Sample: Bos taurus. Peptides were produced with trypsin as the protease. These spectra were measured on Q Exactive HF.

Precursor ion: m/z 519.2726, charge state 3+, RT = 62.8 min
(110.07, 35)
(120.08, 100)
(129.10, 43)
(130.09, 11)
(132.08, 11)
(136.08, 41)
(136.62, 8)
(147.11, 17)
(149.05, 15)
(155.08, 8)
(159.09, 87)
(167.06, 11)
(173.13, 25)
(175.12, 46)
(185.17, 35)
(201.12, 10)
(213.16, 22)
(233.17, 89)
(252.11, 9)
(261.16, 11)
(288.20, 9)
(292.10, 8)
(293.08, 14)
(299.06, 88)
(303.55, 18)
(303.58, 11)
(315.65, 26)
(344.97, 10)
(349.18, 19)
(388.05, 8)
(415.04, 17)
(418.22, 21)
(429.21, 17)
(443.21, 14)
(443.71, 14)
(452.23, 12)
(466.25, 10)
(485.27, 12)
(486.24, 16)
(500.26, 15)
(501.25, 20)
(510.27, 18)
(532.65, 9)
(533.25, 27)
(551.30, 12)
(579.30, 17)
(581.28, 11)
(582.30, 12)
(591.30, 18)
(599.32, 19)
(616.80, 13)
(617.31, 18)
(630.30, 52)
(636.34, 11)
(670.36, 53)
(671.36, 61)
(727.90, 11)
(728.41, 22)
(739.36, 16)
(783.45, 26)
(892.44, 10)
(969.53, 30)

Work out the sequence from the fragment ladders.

The precursor m/z of 519.2726 at charge 3+ translates to a neutral mass of 1554.796 Da.

y series, C-terminal end first, starting from the mass of water plus a proton (19.018):
y1 175.12: +156.10 = R
y? 349.18: +174.06 = perhaps C(+71.04), or S + S
y? 486.24: +137.06 = H
y? 599.32: +113.08 = L/I
y? 670.36: +71.04 = A
y? 783.45: +113.09 = L/I
y? 969.53: +186.08 = W
Step from the final y ion to the whole peptide (MH+): 586.27 = a gap of unknown composition

The steps fix [586.27]WLALH[174.06]R, where a mass stands for residues that they leave open. Read L as L or I.

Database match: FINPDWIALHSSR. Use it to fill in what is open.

586.27: FINPD, 586.275 by calculation
174.06: SS, 174.064 by calculation
Total: 1554.794 Da calculated, 1554.796 Da from the precursor.

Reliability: confident
Marked peaks: 120.08 = imm F; 233.17 = a2; 159.09 = imm W; 670.36 = y6; 175.12 = y1; 110.07 = imm H; 969.53 = y8; 783.45 = y7; 349.18 = y3; 599.32 = y5; 591.30 = y10^2; 486.24 = y4; 582.30 = y5-NH3; 485.27 = y8^2; 261.16 = b2